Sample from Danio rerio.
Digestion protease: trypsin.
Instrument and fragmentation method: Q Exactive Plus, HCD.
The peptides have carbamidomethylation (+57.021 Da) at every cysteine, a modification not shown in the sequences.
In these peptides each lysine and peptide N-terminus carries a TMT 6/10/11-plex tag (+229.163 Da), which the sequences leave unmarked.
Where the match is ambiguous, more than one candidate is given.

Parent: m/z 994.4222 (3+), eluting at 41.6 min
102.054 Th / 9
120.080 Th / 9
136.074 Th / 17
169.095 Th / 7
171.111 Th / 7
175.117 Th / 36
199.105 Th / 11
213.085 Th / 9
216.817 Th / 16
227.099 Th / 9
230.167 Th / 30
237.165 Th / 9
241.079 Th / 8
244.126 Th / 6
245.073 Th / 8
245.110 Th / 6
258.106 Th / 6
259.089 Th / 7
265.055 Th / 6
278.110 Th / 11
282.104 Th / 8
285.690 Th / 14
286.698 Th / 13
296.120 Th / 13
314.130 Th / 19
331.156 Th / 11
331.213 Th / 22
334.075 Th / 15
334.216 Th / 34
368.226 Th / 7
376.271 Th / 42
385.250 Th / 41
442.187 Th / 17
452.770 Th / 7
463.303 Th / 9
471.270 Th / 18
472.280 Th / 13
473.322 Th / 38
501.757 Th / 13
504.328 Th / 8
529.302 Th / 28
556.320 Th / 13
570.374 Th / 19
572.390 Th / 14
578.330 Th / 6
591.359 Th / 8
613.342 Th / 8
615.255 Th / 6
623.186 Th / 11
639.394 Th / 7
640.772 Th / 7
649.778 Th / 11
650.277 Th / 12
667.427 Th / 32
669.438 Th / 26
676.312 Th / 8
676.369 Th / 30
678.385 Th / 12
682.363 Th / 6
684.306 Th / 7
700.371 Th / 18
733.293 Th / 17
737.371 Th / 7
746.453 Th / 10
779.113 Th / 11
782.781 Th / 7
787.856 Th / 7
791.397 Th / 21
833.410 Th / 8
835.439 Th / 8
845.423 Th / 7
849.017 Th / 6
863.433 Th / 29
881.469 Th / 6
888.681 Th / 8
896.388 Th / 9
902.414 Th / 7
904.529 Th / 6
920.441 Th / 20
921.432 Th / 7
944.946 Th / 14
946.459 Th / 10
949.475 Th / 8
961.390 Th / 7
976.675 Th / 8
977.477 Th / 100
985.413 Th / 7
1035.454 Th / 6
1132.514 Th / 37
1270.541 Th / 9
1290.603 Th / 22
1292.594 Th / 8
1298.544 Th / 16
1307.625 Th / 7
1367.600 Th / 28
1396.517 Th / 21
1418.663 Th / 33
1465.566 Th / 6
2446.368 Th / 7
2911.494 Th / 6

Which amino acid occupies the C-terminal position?
R = arginine.

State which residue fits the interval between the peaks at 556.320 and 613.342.
Between the peaks lies a gap of 57.022, matching glycine (G), for which the residue mass is 57.021.

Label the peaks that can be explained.
977.477 b7, 385.250 y3, 1132.514 y10, 175.117 y1, 1418.663 b11, 676.369 y6, 230.167 whole tag, 863.433 b6, 529.302 y5, 1290.603 b10, 331.213 b1, 791.397 y7, 920.441 y8, 314.130 internal PTD, 700.371 b5, 442.187 internal PTDQ, 136.074 imm. Y, 733.293 y13-H3PO4(2+), 296.120 internal PTD-H2O, 556.320 b3, 472.280 y4, 120.080 imm. F, 102.054 imm. E, 835.439 a6, 613.342 b4, 845.423 b6-H2O, 902.414 y8-H2O, 368.226 y3-NH3, 1465.566 y13-H3PO4, 682.363 b5-H2O, 1035.454 y9

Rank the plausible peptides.
TPQGSYNPTDQPS[Phospho]S[Phospho]PDEDFGSPLR (prob. 0.99)

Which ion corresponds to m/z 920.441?
That's y8 at m/z 920.441, in other words the last 8 residues (EDFGSPLR), charge 1+.